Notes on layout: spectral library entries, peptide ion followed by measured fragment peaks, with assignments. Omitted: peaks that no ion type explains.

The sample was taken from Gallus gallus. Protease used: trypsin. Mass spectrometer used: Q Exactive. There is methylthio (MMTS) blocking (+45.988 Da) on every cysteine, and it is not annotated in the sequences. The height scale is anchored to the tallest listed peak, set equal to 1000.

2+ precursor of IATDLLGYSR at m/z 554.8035
136.076 -- 451 imm. Y;
175.117 -- 685 y1+;
185.129 -- 698 b2+;
401.203 -- 164 b4+;
482.236 -- 868 y4+;
595.322 -- 676 y5+;
708.406 -- 558 y6+;
823.430 -- 358 y7+;
924.479 -- 1000 y8+;
995.511 -- 696 y9+
Confidence in the match: 0.99

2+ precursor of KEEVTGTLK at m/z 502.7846
129.102 -- 1000 y1-H2O+;
130.085 -- 251 y1-NH3+;
147.113 -- 400 y1+;
240.133 -- 147 b2-H2O+;
519.315 -- 187 y5+;
618.383 -- 119 y6+;
727.363 -- 81 b7-H2O+;
729.418 -- 59 y7-H2O+;
745.374 -- 79 b7+;
747.425 -- 348 y7+;
840.449 -- 55 b8-H2O+;
858.461 -- 127 b8+;
876.472 -- 483 y8+
Confidence in the match: 0.99

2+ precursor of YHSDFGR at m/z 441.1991
110.072 -- 969 imm. H;
120.081 -- 138 imm. F;
136.076 -- 794 imm. Y;
158.093 -- 159 y1-NH3+;
175.118 -- 498 y1+;
273.135 -- 272 a2+;
301.130 -- 567 b2+;
350.662 -- 350 y6-H2O++;
359.667 -- 702 y6++;
379.209 -- 633 y3+;
494.236 -- 160 y4+;
581.268 -- 1000 y5+
Confidence in the match: 0.99

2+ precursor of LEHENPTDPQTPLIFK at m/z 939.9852
110.071 -- 787 imm. H;
120.081 -- 128 imm. F;
129.102 -- 410 y1-H2O+;
147.113 -- 245 y1+;
183.149 -- 118 int. PL-CO;
211.144 -- 186 int. PL;
226.119 -- 125 int. PQ;
239.114 -- 157 int. EH-CO;
249.098 -- 107 int. EH-H2O;
267.109 -- 268 int. EH;
294.182 -- 492 y2+;
309.157 -- 83 int. PQT-H2O;
324.227 -- 115 int. PLI;
327.166 -- 140 int. PQT;
380.190 -- 565 b3+;
407.265 -- 148 y3+;
481.239 -- 99 a4+;
509.236 -- 413 b4+;
595.287 -- 82 a5+;
617.402 -- 529 y5+;
623.277 -- 584 b5+;
650.386 -- 91 int. PQTPLI;
818.916 -- 332 y14++;
918.392 -- 143 b8-H2O+;
943.561 -- 1000 y8+;
1256.692 -- 607 y11+;
1262.554 -- 106 b11+;
1370.714 -- 220 y12+;
1499.767 -- 88 y13+
Confidence in the match: 0.99